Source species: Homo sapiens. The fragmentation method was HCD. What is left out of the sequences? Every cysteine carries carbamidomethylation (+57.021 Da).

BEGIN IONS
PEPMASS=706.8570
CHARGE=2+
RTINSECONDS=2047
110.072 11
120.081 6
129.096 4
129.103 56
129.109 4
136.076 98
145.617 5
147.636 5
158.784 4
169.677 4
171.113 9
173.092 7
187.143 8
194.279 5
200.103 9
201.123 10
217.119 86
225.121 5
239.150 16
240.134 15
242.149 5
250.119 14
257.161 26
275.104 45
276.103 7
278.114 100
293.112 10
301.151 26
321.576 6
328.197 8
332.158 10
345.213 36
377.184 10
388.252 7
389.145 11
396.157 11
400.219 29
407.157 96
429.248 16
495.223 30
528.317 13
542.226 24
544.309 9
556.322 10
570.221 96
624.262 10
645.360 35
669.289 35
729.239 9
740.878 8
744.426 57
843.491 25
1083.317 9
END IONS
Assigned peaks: y2 +PT (217.119); y3 +K (345.213); y5 +AQ (544.309); y6 +T (645.360); y7 +V (744.426); y8 +V (843.491); b2 +[+42.0106]-SY (293.112); b3 +N (407.157); b4 +Y (570.221); b5 +V (669.289); b2-H2O (275.104); b3-H2O (389.145); a4 (542.226); TA internal (173.092); AQ internal (200.103); VT internal (201.123); YN-CO internal (250.119); QK internal (257.161); YN internal (278.114); TAQ internal (301.151); AQK internal (328.197); NYV internal (377.184); VTAQ internal (400.219); TAQK internal (429.248); imm. Y (136.076)
Rank 1: [+42.0106]-SYNYVVTAQKPT
Assignment confidence: confident, 99%
Modifications: acetylation on the N-terminus
Formula: C64H97N15O21
Theoretical neutral mass: 1411.6983 Da
Precursor error: +0.8 ppm
Matched intensity: 76%
Protein: DNA damage-binding protein 1 (DDB1, Q16531)
Observed mass: 1411.699 Da